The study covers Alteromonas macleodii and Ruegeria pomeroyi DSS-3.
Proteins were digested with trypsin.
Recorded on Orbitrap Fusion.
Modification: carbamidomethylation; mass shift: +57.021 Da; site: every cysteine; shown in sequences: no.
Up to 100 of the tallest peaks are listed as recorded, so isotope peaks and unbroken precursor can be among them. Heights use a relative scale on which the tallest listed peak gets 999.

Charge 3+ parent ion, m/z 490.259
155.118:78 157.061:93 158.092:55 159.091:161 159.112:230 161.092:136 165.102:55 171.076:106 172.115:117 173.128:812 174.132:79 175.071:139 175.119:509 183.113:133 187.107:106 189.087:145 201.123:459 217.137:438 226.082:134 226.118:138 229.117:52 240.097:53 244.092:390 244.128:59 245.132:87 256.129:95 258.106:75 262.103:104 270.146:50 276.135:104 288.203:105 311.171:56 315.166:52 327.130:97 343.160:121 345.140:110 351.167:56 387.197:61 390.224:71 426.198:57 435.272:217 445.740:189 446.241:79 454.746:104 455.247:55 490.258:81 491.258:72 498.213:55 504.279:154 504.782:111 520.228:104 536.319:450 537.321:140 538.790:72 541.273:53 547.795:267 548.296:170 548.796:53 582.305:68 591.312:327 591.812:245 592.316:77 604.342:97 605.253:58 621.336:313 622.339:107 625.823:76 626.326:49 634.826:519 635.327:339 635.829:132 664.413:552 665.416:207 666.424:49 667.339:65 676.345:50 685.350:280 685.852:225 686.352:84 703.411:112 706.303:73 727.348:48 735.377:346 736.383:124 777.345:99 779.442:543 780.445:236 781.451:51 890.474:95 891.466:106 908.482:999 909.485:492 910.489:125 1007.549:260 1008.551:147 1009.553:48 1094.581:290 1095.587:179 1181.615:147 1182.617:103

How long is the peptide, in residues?
13 amino acid residues.

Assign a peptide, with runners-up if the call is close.
VTSSSVEDKTFIR [almost certain]

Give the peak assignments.
  175.119 y1+
  288.203 y2+
  435.272 y3+
  536.319 y4+
  664.413 y5+
  779.442 y6+
  390.224 y6++
  908.482 y7+
  454.746 y7++
  1007.549 y8+
  504.279 y8++
  1094.581 y9+
  547.795 y9++
  1181.615 y10+
  591.312 y10++
  634.826 y11++
  685.350 y12++
  201.123 b2+
  158.092 y1-NH3+
  890.474 y7-H2O+
  445.740 y7-H2O++
  538.790 y9-H2O++
  582.305 y10-H2O++
  625.823 y11-H2O++
  676.345 y12-H2O++
  183.113 b2-H2O+
  270.146 b3-H2O+
  173.128 a2+
  490.258 precursor+++
  157.061 int SS-H2O
  159.112 int SV-CO
  161.092 int TS-CO
  171.076 int TS-H2O
  175.071 int SS
  187.107 int SV
  189.087 int TS
  229.117 int VE
  244.092 int SSS-H2O
  244.128 int DK
  262.103 int SSS
  174.132 a2+ M+1
  446.241 y7-H2O++ M+1
  455.247 y7++ M+1
  504.782 y8++ M+1
  537.321 y4+ M+1
  548.296 y9++ M+1
  548.796 y9++ M+2
  591.812 y10++ M+1
  592.316 y10++ M+2
  626.326 y11-H2O++ M+1
  635.327 y11++ M+1
  635.829 y11++ M+2
  665.416 y5+ M+1
  666.424 y5+ M+2
  685.852 y12++ M+1
  686.352 y12++ M+2
  780.445 y6+ M+1
  781.451 y6+ M+2
  909.485 y7+ M+1
  910.489 y7+ M+2
  1008.551 y8+ M+1
  1009.553 y8+ M+2
  1095.587 y9+ M+1
  1182.617 y10+ M+1

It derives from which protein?
Lipoprotein, SmpA/OmlA family (SPO2490, Q5LQJ9, Ruegeria pomeroyi), residues 127 to 139.

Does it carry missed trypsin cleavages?
1 altogether: after K9.